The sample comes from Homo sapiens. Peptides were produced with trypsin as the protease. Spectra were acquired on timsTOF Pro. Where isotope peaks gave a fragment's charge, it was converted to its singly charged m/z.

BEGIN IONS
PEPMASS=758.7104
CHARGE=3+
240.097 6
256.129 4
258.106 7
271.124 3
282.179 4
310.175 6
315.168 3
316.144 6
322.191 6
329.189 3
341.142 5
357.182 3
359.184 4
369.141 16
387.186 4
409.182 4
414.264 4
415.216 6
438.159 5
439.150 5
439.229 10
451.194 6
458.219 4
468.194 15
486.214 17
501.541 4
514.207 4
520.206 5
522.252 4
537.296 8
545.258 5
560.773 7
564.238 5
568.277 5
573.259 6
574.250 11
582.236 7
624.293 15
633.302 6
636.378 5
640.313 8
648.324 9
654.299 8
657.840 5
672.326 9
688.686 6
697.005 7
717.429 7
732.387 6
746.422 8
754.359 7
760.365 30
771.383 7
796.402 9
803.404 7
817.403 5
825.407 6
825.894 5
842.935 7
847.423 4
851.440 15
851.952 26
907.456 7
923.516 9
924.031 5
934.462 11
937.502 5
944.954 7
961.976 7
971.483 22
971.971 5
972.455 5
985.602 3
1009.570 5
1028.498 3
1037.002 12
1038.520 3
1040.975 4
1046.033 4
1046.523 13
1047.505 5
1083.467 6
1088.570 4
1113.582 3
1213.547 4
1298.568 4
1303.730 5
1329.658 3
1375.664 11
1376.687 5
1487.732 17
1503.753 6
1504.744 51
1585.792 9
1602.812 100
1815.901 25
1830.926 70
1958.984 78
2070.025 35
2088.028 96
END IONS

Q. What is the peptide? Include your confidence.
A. SVEQEVVQSQLNHC[Carbamidomethyl]VNLYK - 99%

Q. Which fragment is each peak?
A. 1602.81 = y13; 2088.03 = y17; 1958.98 = y16; 1830.93 = y15; 2070.03 = y17-H2O; 971.48 = y16-NH3^2+; 851.44 = y14^2+; 1375.66 = y11; 1585.79 = y13-NH3; 796.40 = y6; 672.33 = b6; 654.30 = b6-H2O; 537.30 = y4; 842.94 = y14-NH3^2+; 907.46 = y15-NH3^2+; 771.38 = b7; 754.36 = b7-NH3; 316.14 = b3; 1503.75 = y12; 310.18 = y2; 573.26 = b5; 545.26 = a5; 636.38 = y5; 1047.51 = y8; 315.17 = int(VQS)

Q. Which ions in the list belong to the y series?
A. y2, y4, y5, y6, y8, y11, y12, y13, y14, y15, y16 and y17.

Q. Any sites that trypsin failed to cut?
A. Missed sites: 0.

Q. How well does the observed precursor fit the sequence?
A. The expected m/z is 758.7110, making the error -0.7 ppm.